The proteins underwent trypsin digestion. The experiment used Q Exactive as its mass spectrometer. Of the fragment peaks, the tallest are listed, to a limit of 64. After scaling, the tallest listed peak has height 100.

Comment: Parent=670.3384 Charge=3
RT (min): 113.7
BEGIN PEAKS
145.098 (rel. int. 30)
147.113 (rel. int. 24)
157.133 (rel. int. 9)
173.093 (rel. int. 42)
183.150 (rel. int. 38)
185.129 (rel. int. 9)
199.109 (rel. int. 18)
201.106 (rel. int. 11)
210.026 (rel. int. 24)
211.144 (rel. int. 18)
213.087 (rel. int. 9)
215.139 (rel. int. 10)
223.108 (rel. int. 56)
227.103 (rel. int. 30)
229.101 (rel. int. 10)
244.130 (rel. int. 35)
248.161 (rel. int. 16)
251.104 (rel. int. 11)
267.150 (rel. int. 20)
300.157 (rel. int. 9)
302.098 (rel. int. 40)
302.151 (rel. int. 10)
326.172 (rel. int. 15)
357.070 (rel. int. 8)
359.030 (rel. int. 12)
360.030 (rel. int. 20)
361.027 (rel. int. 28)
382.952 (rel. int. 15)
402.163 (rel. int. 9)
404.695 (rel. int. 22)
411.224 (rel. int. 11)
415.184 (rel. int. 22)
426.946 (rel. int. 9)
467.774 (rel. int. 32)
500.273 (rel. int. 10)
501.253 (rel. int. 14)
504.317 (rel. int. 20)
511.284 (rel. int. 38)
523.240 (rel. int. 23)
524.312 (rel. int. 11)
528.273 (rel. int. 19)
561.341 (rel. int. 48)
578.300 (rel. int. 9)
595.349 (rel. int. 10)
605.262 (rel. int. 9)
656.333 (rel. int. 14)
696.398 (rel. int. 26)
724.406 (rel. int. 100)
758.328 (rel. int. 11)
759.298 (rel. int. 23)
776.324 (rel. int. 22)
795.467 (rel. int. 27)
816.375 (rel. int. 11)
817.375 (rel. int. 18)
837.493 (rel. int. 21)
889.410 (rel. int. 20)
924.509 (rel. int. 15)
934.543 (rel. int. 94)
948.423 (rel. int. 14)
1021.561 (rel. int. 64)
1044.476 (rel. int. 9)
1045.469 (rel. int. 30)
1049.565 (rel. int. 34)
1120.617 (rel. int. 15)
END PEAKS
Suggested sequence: TAAMTEGNLADPIYGPFLK
Certainty: 0.99
Mods: none | Calculated monoisotopic mass: 2007.9976 Da | Mass error: -2.1 ppm | Cleavages seen: 12 of 18 | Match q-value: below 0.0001 | Neutral mass: 2007.993 Da | Order not shown by the fragments: T1-A2, M4-E6, G7-N8, P16-L18
Peak identities:
- 147.113: y1
- 504.317: y4
- 561.341: y5
- 724.406: y6
- 837.493: y7
- 934.543: y8
- 467.774: y8²⁺
- 1049.565: y9
- 1120.617: y10
- 173.093: b2
- 244.130: b3
- 605.262: b6
- 776.324: b8
- 889.410: b9
- 759.298: b8-NH3
- 145.098: a2
- 300.157: internal LAD
- 302.151: internal GPF
- 326.172: internal DPI
- 402.163: internal TEGN